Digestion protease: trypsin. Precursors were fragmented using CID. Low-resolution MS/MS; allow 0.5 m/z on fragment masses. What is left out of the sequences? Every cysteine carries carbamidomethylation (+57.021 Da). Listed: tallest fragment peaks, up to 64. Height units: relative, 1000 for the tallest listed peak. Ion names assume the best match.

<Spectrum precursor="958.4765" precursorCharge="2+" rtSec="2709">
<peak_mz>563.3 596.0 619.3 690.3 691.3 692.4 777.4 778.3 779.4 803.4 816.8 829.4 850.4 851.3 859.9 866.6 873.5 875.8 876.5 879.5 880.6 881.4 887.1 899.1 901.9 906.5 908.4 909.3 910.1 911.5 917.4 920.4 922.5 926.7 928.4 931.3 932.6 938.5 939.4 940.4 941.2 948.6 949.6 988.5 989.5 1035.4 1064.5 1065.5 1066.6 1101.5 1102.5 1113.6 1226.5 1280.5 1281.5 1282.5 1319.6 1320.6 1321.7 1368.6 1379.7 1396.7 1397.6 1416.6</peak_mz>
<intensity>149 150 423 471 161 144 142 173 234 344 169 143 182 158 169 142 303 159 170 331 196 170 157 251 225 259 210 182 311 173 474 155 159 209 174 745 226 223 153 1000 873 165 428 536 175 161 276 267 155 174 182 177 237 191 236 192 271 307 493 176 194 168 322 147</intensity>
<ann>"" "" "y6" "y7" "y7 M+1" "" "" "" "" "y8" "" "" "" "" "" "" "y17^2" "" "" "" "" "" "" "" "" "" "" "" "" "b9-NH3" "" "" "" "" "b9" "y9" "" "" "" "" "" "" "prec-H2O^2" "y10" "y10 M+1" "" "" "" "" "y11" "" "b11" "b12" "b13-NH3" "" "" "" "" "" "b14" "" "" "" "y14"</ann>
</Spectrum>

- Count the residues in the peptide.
  Residues: 19.

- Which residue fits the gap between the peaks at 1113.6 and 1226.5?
  The interval measures 112.9 and matches leucine or isoleucine (L/I), residue mass 113.1.

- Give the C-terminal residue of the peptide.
  Arginine [R].

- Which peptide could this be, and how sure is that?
  VASNQGEELGQIAASNATR (confidence 99%)